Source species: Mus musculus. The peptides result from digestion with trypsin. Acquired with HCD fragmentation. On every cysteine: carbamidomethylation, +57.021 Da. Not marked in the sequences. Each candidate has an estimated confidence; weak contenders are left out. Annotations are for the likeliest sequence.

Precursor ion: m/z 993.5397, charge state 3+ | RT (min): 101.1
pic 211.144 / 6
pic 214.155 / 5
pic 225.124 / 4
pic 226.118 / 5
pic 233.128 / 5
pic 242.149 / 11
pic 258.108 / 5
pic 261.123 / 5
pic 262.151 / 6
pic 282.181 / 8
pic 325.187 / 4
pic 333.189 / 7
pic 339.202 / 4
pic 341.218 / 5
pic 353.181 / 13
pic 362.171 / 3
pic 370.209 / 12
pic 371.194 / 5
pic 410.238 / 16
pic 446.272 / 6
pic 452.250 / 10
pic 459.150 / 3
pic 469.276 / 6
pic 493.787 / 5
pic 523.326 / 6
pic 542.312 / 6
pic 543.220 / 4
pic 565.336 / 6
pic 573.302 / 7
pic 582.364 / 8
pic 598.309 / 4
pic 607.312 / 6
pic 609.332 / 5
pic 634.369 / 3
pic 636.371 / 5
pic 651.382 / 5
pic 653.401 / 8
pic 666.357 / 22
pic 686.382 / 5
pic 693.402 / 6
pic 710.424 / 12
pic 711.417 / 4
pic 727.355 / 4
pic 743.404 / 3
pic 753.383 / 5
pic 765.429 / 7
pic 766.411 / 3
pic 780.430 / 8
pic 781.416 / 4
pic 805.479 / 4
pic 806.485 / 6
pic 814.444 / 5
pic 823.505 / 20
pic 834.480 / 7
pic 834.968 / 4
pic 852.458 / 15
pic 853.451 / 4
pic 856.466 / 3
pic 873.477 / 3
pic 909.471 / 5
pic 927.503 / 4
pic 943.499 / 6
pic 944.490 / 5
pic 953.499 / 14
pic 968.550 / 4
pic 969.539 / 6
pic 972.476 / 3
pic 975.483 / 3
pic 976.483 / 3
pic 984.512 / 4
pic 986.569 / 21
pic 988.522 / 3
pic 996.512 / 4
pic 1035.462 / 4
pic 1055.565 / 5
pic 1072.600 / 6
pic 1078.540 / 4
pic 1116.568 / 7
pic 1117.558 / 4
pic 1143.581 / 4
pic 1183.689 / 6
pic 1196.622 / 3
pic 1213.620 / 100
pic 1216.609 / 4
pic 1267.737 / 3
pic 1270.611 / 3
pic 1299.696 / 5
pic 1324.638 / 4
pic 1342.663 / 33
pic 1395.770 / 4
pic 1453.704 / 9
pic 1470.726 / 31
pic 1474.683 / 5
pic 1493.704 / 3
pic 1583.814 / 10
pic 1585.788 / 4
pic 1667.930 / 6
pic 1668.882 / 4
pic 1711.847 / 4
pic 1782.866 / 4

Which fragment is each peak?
{"y2": 262.15, "y3": 333.19, "y4": 446.27, "y5": 609.33, "y6": 666.36, "y7": 765.43, "y8": 852.46, "y9": 953.50, "y10": 1116.57, "y11": 1213.62, "y11^2+": 607.31, "y12": 1342.66, "y13": 1470.73, "y14": 1583.81, "y15": 1711.85, "y19^2+": 1078.54, "b2": 242.15, "b3": 370.21, "b4": 469.28, "b5": 582.36, "b6": 653.40, "b7": 710.42, "b8": 823.51, "b9": 986.57, "b12": 1267.74, "y11-18^2+": 598.31, "y12-18": 1324.64, "y13-17": 1453.70, "y13-17^2+": 727.36, "y18-17^2+": 988.52, "b2-17": 225.12, "b3-17": 353.18, "b4-17": 452.25, "b5-17": 565.34, "b6-17": 636.37, "b7-17": 693.40, "b8-18": 805.48, "b8-17": 806.49, "b9-18": 968.55, "b9-17": 969.54, "a2": 214.16, "internal PI": 211.14, "internal YP-28": 233.13, "internal QE": 258.11, "internal YP": 261.12, "internal PIA": 282.18, "internal LQV": 341.22, "internal PYT": 362.17, "internal IQE": 371.19, "internal PIAQ": 410.24, "internal PIAQI": 523.33, "internal PIAQIQ": 651.38}

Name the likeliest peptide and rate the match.
QLQVLAGIYPIAQIQEPYTSVGYLASR, probability 99%

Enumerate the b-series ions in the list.
b2, b3, b4, b5, b6, b7, b8, b9 and b12.

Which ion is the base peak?
The m/z 1213.620 peak is y11, meaning the last 11 residues (PYTSVGYLASR), charge 1+.